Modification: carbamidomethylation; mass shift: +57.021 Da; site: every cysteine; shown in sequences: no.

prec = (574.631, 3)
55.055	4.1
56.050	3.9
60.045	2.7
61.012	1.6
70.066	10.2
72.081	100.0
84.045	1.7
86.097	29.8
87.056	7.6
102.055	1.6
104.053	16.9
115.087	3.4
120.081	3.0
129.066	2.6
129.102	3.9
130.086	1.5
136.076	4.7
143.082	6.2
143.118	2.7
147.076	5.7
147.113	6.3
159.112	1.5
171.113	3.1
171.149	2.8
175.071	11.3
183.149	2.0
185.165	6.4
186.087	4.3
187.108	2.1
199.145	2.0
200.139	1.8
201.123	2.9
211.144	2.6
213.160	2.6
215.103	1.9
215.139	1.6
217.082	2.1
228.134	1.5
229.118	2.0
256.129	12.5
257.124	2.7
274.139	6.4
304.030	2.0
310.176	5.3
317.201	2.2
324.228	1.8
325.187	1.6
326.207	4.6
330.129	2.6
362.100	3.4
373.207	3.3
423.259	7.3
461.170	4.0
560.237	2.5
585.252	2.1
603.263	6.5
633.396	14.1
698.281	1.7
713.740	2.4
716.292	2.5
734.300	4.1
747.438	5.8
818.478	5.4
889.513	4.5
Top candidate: SSVVDDMVAANPILYK
Confidence in the match: 99%
Alternatives: none in contention
Modified residues: none
Molecular formula: C76H124N18O25S
Theoretical neutral mass: 1720.8706 Da
Matched intensity: 86%
Cleavages seen: 12 of 15
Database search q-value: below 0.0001
Protein match: Inositol-3-phosphate synthase (INO1, J9VYL3)
Observed mass: 1720.871 Da
Residues whose order the peaks leave open: P12-I13
Explained peaks: [(72.081, "immonium V"), (86.097, "immonium L/I"), (104.053, "immonium M"), (633.396, "y5"), (256.129, "b3-H2O"), (175.071, "b2"), (70.066, "immonium P"), (87.056, "immonium N"), (423.259, "y3"), (603.263, "b6"), (274.139, "b3"), (147.113, "y1"), (143.082, "internal AA"), (747.438, "y6"), (147.076, "a2"), (818.478, "y7"), (310.176, "y2"), (136.076, "immonium Y"), (889.513, "y8"), (186.087, "internal AN"), (734.300, "b7"), (461.170, "internal VDDM"), (129.102, "y1-H2O"), (362.100, "internal DDM"), (115.087, "internal AA-CO"), (373.207, "b4"), (171.113, "internal VA"), (171.149, "internal VV-CO"), (143.118, "internal VA-CO"), (257.124, "internal AAN"), (60.045, "a1"), (211.144, "internal PI"), (330.129, "internal VDD"), (716.292, "b7-H2O"), (317.201, "y5^2"), (187.108, "internal SV"), (585.252, "b6-H2O"), (199.145, "internal VV"), (183.149, "internal PI-CO"), (215.103, "internal VD"), (324.228, "internal PIL"), (325.187, "internal NPI"), (159.112, "internal SV-CO"), (130.086, "y1-NH3")]

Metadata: In terms of species, the sample is from Cryptococcus neoformans VNI. Protease used: trypsin. The instrument was Q Exactive HF.